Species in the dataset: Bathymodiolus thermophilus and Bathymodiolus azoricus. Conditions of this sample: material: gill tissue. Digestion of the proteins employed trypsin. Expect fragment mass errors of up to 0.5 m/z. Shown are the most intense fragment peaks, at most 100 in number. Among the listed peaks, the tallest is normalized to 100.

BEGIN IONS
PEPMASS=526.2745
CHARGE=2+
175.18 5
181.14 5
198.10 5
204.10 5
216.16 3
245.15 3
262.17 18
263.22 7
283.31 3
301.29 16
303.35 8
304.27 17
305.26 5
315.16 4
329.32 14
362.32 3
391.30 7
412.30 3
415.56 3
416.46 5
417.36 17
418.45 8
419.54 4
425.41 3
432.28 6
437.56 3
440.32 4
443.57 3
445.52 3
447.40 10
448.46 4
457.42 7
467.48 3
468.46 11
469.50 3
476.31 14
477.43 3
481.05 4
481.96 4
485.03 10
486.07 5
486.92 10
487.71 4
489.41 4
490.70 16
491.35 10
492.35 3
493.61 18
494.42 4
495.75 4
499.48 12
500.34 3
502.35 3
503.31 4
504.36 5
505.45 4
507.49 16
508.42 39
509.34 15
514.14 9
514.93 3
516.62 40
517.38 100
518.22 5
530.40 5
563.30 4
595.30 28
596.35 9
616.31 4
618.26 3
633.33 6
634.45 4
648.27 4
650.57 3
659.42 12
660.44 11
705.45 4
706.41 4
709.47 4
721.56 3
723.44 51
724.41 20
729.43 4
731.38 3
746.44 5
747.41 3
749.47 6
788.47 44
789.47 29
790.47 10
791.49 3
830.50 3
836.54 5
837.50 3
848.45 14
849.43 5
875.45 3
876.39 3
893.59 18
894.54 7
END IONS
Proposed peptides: {"ASGIQYEVGK": "99%"}
PTMs: none; Mass error: -0.1 ppm; Intensity explained: 37%; Bond coverage: 7 of 9; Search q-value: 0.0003; Precursor neutral mass: 1050.534 Da; Order not fixed by the main ion series: A1-S2, G9-K10
Peaks accounted for:
517.38 → prec-H2O^2+
723.44 → y6
595.30 → y5
724.41 → y6 iso1
893.59 → y8
301.29 → a4
329.32 → b4
848.45 → b8
447.40 → y8^2+
596.35 → y5 iso1
303.35 → y3
894.54 → y8 iso1
457.42 → b5
432.28 → y4
749.47 → b7
836.54 → y7
204.10 → y2
849.43 → b8 iso1
198.10 → b3-H2O
440.32 → b5-NH3
705.45 → y6-H2O
216.16 → b3
830.50 → b8-H2O
731.38 → b7-H2O
837.50 → y7 iso1